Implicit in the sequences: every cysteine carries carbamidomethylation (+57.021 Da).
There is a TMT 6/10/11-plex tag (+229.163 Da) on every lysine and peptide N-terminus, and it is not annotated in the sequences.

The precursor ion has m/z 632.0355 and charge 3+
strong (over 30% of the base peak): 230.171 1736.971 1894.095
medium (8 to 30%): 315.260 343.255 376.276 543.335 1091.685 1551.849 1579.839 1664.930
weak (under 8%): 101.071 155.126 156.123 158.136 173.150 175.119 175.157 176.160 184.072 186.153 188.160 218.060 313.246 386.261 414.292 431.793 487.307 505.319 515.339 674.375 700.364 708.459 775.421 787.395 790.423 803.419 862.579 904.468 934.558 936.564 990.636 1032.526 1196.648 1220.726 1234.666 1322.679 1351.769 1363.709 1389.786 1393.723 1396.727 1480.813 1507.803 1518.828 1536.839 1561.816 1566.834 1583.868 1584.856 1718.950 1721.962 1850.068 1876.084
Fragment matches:
101.07	immonium Q
230.17	tag ion
315.26	a1
343.26	b1
376.28	y1
414.29	b2
431.79	y3 2+
487.31	y2-H2O
505.32	y2
515.34	a3
543.34	b3
674.38	b4
775.42	a5
803.42	b5
862.58	y3
904.47	b6
990.64	y4
1032.53	b7
1091.69	y5
1220.73	y6
1351.77	y7
1389.79	b8
1480.81	y8
1518.83	b9
1551.85	y9
1894.10	parent
Putative IDs:
1) IAEMETQKEK - 0.99
PTMs: only the fixed ones
Mass error: -0.2 ppm
Explained intensity: 59%
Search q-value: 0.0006
Protein: Structural maintenance of chromosomes protein 4 (SMC4, Q9NTJ3)

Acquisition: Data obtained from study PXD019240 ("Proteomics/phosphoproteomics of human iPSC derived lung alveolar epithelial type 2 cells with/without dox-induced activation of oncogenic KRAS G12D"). Biological source: Homo sapiens. Proteolysis was carried out with trypsin. Mass spectrometer used: Q Exactive HF-X. Multiply charged fragments may be listed at their singly charged m/z, since the data were charge-deconvoluted.